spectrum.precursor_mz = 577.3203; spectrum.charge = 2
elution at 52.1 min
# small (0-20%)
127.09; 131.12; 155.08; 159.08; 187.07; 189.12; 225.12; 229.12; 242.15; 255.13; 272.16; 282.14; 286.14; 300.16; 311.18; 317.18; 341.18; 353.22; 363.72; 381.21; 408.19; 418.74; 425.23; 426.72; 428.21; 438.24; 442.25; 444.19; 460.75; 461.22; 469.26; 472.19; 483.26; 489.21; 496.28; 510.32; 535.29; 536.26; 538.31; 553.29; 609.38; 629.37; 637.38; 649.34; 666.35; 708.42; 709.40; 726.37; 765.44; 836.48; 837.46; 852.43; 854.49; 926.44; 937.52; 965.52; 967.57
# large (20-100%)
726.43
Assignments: 189.12 (y2 +VA), 629.37 (y6), 726.43 (y7 +P), 363.72 (y7++), 854.49 (y8 +Q), 967.57 (y9 +L), 187.07 (b2 +DA), 300.16 (b3 +L), 428.21 (b4 +Q), 852.43 (b8), 426.72 (b8++), 965.52 (b9 +L), 483.26 (b9++), 709.40 (y7-NH3), 837.46 (y8-NH3), 282.14 (b3-H2O), 159.08 (a2), 272.16 (a3), 937.52 (a9), 127.09 (int(PG-CO)), 155.08 (int(PG)), 242.15 (int(LQ)), 311.18 (int(PGR)), 425.23 (int(PGRN)), 538.31 (int(PGRNL)), 637.38 (int(PGRNLV))
Sequence: DALQPGRNLVA (near certain)
PTMs: none
Elemental formula: C49H84N16O16
Monoisotopic mass: 1152.6251 Da
Intensity explained: 74%
Cleavages seen: 6 of 10
Organism: Homo sapiens
Neutral mass: 1152.626 Da
Residues whose order the peaks leave open: D1-A2, G6-N8, V10-A11

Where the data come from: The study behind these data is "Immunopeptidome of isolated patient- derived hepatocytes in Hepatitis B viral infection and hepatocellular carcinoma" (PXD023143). The sample was sourced from Homo sapiens. Conditions of this sample: extract: HLA-I bound peptides (immunoprecipitation). Keep in mind that nobody digested this sample with a protease before measuring it. Precursors were fragmented using HCD; instrument: Orbitrap Fusion Lumos.